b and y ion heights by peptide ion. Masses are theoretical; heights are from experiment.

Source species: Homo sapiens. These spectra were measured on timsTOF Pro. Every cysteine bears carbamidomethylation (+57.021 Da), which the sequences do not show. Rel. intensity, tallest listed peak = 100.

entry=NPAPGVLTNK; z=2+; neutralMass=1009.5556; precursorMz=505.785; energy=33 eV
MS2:
- 283.14 (72%) b3
- 362.20 (82%) y3
- 475.29 (100%) y4
- 574.36 (25%) y5
- 631.38 (82%) y6
- 649.37 (56%) b7
- 728.43 (85%) y7
- 799.47 (67%) y8

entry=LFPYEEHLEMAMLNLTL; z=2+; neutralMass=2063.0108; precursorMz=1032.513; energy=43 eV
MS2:
- 233.15 (100%) y2
- 346.23 (96%) y3
- 460.28 (67%) y4
- 573.36 (56%) y5
- 704.40 (72%) y6
- 779.36 (10%) b6
- 916.42 (29%) b7
- 1158.55 (38%) b9
- 1289.59 (25%) b10
- 1360.62 (14%) b11

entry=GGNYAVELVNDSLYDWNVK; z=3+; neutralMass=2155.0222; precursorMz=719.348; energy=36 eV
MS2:
- 412.70 (46%) y6++
- 463.19 (60%) b5
- 546.30 (100%) y4
- 562.26 (7%) b6
- 661.33 (31%) y5
- 691.30 (27%) b7
- 804.39 (45%) b8
- 824.39 (66%) y6
- 903.46 (28%) b9
- 937.48 (44%) y7
- 1024.51 (38%) y8
- 1139.54 (22%) y9
- 1253.58 (16%) y10

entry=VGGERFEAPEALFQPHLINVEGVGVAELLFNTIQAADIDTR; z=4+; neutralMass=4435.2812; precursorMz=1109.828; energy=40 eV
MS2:
- 276.17 (77%) y2
- 391.19 (59%) y3
- 504.28 (100%) y4
- 619.30 (72%) y5
- 690.34 (85%) y6
- 761.38 (40%) y7
- 846.41 (15%) b8
- 889.44 (66%) y8
- 1002.52 (48%) y9
- 1103.57 (70%) y10
- 1217.61 (22%) y11
- 1245.64 (63%) b23++
- 1256.63 (54%) b12
- 1274.15 (66%) b24++
- 1359.21 (45%) b26++
- 1536.81 (26%) b29++

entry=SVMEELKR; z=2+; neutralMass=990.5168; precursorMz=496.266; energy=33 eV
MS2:
- 303.21 (31%) y2
- 416.30 (26%) y3
- 447.19 (21%) b4
- 545.34 (47%) y4
- 674.38 (100%) y5
- 805.42 (84%) y6

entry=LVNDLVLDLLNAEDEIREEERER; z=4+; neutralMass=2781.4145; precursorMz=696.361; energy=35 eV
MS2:
- 442.23 (72%) b4
- 555.31 (95%) b5
- 589.31 (73%) y4
- 623.31 (56%) y9++
- 718.35 (56%) y5
- 837.89 (100%) y13++
- 882.49 (31%) b8
- 894.43 (81%) y14++
- 950.97 (57%) y15++
- 1003.49 (40%) y7
- 1008.49 (48%) y16++
- 1065.03 (50%) y17++
- 1114.56 (47%) y18++
- 1171.10 (99%) y19++

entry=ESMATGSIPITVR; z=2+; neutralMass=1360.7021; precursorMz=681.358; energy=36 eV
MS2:
- 488.32 (59%) y4
- 585.37 (100%) y5
- 664.26 (53%) b7
- 785.49 (55%) y7
- 842.51 (21%) y8
- 943.56 (74%) y9
- 1014.59 (9%) y10

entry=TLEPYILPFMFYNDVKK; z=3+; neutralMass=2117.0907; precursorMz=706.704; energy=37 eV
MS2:
- 275.21 (90%) y2
- 344.18 (68%) b3
- 374.28 (64%) y3
- 457.24 (41%) y7++
- 603.35 (92%) y5
- 604.30 (34%) b5
- 644.82 (73%) y10++
- 701.37 (81%) y11++
- 717.38 (31%) b6
- 766.41 (100%) y6
- 830.47 (54%) b7
- 887.97 (39%) y14++
- 913.48 (88%) y7
- 927.52 (61%) b8
- 1044.52 (68%) y8
- 1288.64 (48%) y10